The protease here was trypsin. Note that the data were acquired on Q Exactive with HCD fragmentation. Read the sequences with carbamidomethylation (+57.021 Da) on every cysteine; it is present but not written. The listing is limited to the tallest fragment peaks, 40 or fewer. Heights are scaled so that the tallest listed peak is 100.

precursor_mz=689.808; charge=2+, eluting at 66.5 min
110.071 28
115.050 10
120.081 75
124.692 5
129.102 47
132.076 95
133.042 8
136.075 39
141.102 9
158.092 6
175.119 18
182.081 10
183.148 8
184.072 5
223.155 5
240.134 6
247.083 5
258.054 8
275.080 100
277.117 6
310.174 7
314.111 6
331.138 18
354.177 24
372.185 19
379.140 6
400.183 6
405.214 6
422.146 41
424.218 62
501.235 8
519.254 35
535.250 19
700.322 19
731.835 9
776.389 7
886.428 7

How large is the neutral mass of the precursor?
Taking the proton mass 1.00728 off the m/z and then multiplying by 2 gives 1377.601 Da.

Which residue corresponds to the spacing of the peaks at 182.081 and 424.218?
gap=242.137; residue=lysine (K) with a diglycine remnant of ubiquitin; residue mass=242.138

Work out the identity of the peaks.
182.081 (y1 +Y) | 424.218 (y2 +K(+114.04)) | 700.322 (y4 +FE) | 886.428 (y6 +SV) | 275.080 (b2 +NC) | 422.146 (b3 +F) | 535.250 (y3-H2O) | 258.054 (b2-NH3) | 247.083 (a2) | 277.117 (internal FE) | 354.177 (internal EK(+114.04)-H2O) | 372.185 (internal EK(+114.04)) | 379.140 (internal CFA) | 405.214 (internal FASV) | 519.254 (internal FEK(+114.04)) | 120.081 (Imm-F) | 133.042 (Imm-C(cam)) | 136.075 (Imm-Y)

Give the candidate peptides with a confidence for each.
NCFASVFEK(+114.04)Y (0.99)

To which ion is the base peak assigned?
m/z 275.080 is labelled b2, which refers to the first 2 residues (NC), charge 1+.

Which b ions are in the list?
b2 and b3.

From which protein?
Actin-related protein 2/3 complex subunit 2 (Arpc2, Q9CVB6), residues 119 to 128.

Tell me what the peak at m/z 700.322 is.
The ion at m/z 700.322 is y4, corresponding to the last 4 residues (FEKY), charge 1+.